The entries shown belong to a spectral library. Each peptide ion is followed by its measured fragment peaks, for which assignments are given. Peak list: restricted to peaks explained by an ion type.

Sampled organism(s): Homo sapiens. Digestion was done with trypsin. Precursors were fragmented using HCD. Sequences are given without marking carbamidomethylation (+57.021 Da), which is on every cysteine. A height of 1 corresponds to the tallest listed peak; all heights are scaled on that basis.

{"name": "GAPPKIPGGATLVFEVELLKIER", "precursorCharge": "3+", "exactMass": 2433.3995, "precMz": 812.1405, "mz_values": [101.07,102.06,120.08,175.12,211.14,212.10,226.12,226.15,249.12,277.12,283.14,304.16,323.21,384.19,417.24,436.29,497.27,545.35,564.35,658.43,771.51,900.55,929.52,936.04,947.53,999.62,1128.66,1275.73,1374.80], "intensity_values": [0.133,0.115,1.000,0.348,0.098,0.122,0.158,0.353,0.126,0.269,0.205,0.099,0.575,0.113,0.184,0.160,0.146,0.292,0.264,0.256,0.343,0.482,0.157,0.156,0.151,0.450,0.400,0.715,0.260], "annotation": ["a2","immonium E","immonium F","y1","internal IP","internal PGG","b3","internal PK","internal FE-CO","internal FE","internal PGGA","y2","internal PPK","internal PGGAT","y3","internal PPKI","internal PGGATL","y4","b6","y5","y6","y7","b11-H2O","y17(2+)","b11","y8","y9","y10","y11"]}
Confidence: almost certain

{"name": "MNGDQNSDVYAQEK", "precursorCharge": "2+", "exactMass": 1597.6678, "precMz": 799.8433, "mz_values": [129.10,136.08,147.11,229.06,246.09,258.14,276.16,285.10,386.20,387.19,401.12,404.21,418.14,475.25,582.27,638.32,737.38,791.33,852.41,939.44,1053.49,1353.57], "intensity_values": [0.080,0.069,0.087,0.114,0.413,0.133,0.208,0.095,0.227,0.150,0.127,0.365,0.233,0.692,0.151,1.000,0.561,0.153,0.404,0.768,0.660,0.229], "annotation": ["y1-H2O","immonium Y","y1","b2-NH3","b2","y2-H2O","y2","b3-H2O","y3-H2O","y3-NH3","b4-NH3","y3","b4","y4","y10-H2O(2+)","y5","y6","precursor-NH3(2+)","y7","y8","y9","y12"]}
Confidence: almost certain

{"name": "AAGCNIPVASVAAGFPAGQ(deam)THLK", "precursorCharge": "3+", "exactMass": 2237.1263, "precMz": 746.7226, "mz_values": [110.07,115.09,120.08,129.10,133.04,141.10,143.08,147.11,169.10,169.13,197.13,218.06,240.14,258.15,268.17,355.20,397.26,426.74,498.31,570.24,587.26,684.38,755.41,826.46,852.47,923.45,941.46,999.53,1056.56,1127.59,1198.63], "intensity_values": [0.245,0.161,0.651,0.151,0.122,0.094,0.178,0.207,0.111,0.182,0.185,0.124,0.105,0.149,0.204,0.117,0.093,0.469,0.107,0.190,0.217,0.155,0.168,0.210,1.000,0.159,0.108,0.102,0.374,0.207,0.206], "annotation": ["immonium H","a2","immonium F","y1-H2O","immonium C(cam)","internal PA-CO","b2","y1","internal PA","internal PV-CO","internal PV","internal GC","internal VAS-H2O","internal VAS","internal PVA","internal PVAS","y3","y8(2+)","y4","b6-NH3","b6","y6","y7","y17(2+)","y8","b10-H2O","b10","y9","y10","y11","y12"]}
Confidence: almost certain